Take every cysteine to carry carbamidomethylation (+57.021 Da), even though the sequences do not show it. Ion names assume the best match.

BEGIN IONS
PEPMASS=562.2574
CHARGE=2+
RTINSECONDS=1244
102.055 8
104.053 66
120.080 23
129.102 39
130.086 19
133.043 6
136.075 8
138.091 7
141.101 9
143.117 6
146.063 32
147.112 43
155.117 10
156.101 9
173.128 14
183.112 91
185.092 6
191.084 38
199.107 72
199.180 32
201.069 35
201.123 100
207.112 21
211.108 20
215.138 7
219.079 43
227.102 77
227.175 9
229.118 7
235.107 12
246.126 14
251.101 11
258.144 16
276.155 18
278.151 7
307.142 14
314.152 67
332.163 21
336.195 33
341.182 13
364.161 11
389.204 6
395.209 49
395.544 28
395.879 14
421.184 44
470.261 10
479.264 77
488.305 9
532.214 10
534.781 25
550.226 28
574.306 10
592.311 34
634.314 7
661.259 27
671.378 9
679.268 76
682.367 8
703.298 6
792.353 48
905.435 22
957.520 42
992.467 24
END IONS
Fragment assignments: 102.055 [E immonium], 104.053 [M immonium], 129.102 [y(1)-H2O], 130.086 [y(1)-NH3], 133.043 [C(cam) immonium], 147.112 [y(1)], 191.084 [a(2)], 201.069 [b(2)-H2O], 219.079 [b(2)], 307.142 [y(2)], 314.152 [b(3)-H2O], 332.163 [b(3)], 364.161 [y(3)], 421.184 [y(4)], 532.214 [y(5)-H2O], 550.226 [y(5)], 661.259 [y(6)-H2O], 679.268 [y(6)], 792.353 [y(7)], 905.435 [y(8)], 992.467 [y(9)]
Matches:
  MSLIEEGGCK (near certain)
Modified residues: only the fixed ones; Precursor mass error: -4.2 ppm; Matched intensity: 40%; Bonds covered: 9 of 9; Species: Salmo salar; Neutral mass: 1122.500 Da; Order not fixed by the main ion series: none

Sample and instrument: Species: Salmo salar. Proteins were digested with trypsin. Fragment spectra were generated by HCD and measured on Q Exactive.